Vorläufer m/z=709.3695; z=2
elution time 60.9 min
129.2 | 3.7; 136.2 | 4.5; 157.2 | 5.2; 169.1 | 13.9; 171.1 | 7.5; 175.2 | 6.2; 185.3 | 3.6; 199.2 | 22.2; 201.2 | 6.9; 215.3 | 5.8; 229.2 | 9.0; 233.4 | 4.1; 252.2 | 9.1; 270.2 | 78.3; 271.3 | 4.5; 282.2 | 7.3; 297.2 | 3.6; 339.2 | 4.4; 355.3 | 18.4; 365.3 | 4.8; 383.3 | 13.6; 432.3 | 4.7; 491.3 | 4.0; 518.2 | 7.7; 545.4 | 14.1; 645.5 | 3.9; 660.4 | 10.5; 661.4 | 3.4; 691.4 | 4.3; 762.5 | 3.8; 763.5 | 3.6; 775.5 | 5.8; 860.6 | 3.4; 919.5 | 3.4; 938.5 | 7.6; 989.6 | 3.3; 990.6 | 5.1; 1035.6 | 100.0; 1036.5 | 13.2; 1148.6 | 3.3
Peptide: TPAIPYDDLSVAR (high, 99%)
Mods: none
Precursor error: -0.3 ppm
Bonds covered: 9 of 12
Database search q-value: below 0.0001
Observed mass: 1416.724 Da
What each peak is:
mz,ion
175.2,y_1
432.3,y_4
545.4,y_5
660.4,y_6
775.5,y_7
938.5,y_8
1035.6,y_9
518.2,y_9++
1148.6,y_10
199.2,b_2
270.2,b_3
383.3,b_4
157.2,y_1-H2O
229.2,y_2-NH3
252.2,b_3-H2O
365.3,b_4-H2O
171.1,a_2
355.3,a_4
136.2,Y immonium
661.4,y_6 M+1
1036.5,y_9 M+1

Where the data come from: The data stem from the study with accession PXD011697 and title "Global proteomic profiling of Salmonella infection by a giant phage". Digestion was done with trypsin. Mass spectrometer used: Orbitrap Fusion Lumos. The fragment scans are low resolution (about ±0.5 m/z).